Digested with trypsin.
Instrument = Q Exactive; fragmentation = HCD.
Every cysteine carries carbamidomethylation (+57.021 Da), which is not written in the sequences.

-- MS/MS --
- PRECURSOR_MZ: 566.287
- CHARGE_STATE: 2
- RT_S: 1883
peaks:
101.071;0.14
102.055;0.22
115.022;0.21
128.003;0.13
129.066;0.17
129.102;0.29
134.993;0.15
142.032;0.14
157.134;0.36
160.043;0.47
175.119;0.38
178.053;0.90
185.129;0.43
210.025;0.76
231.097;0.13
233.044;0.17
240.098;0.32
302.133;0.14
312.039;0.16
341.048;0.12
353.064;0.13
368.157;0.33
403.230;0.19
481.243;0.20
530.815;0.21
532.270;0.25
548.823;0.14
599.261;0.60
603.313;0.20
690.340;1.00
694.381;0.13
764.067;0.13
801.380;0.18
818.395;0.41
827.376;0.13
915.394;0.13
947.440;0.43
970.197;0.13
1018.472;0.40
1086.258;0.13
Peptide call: IAEQSAELDR, 99%
Molecular formula: C46H78N14O19; Theoretical neutral mass: 1130.5568 Da; Measured neutral mass: 1130.559 Da; Order not fixed by the main ion series: L8-D9
Matched peaks:
y1: 175.12
y3: 403.23
y4: 532.27
y5: 603.31
y6: 690.34
y7: 818.40
y8: 947.44
y9: 1018.47
b2: 185.13
y7-NH3: 801.38
a2: 157.13
imm. Q: 101.07
imm. E: 102.06